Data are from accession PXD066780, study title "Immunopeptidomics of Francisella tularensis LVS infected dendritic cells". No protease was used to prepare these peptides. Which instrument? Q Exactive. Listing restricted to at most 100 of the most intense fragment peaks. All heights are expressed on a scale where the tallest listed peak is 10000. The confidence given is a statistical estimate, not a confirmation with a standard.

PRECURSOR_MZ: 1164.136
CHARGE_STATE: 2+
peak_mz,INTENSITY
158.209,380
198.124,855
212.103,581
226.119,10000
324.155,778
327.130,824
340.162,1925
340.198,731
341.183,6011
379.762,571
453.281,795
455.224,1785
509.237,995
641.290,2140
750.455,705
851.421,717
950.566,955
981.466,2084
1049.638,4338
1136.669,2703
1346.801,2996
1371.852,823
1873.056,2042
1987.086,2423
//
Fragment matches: 341.18 = y3, 455.22 = y4, 981.47 = y9, 453.28 = b4, 750.46 = b7, 950.57 = b9, 1049.64 = b10, 1136.67 = b11, 1346.80 = b13, 1873.06 = b18, 1987.09 = b19, 226.12 = y2-H2O, 324.16 = y3-NH3, 212.10 = internal PN, 327.13 = internal PND, 340.16 = internal NPQ, 340.20 = internal PNK, 641.29 = internal PNDSIN
Rank 1: LPNKPTVTVVSPLPNDSINPQP
Confidence: 0.90
Bond coverage: 8 of 21 | Species: Mus musculus | Precursor neutral mass: 2326.257 Da | Order not shown by the fragments: L1-K4, P5-V7, T8-V9, P12-L13, P14-I18, P20-P22